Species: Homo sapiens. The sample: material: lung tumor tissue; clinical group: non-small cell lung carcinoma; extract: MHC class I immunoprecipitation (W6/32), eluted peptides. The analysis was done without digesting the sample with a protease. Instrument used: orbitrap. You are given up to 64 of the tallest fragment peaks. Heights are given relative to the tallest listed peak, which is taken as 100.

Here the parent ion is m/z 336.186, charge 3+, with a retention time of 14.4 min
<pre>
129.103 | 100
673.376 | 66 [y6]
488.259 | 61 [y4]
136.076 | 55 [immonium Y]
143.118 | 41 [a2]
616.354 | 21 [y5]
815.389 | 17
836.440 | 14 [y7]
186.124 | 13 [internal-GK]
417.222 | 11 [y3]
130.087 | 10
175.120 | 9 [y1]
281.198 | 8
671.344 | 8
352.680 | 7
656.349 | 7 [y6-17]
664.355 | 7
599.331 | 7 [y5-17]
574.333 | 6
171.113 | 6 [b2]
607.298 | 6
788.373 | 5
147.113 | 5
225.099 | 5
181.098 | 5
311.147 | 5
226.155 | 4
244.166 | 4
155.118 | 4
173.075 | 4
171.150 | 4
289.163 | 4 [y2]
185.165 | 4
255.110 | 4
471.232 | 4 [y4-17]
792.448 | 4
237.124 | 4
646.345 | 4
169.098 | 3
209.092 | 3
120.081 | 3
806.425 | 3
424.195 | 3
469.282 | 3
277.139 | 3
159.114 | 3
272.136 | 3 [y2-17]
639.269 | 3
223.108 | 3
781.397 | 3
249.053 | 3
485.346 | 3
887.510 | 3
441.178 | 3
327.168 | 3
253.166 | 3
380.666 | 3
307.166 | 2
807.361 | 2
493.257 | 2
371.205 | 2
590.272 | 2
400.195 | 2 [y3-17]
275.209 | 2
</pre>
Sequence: AVYGKAQNR
Estimated probability: 0.99
Modified residues: none | Calculated mass: 1005.5356 Da | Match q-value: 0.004 | Protein: Carboxypeptidase Q (CPQ, Q9Y646) | Protein positions: 54-62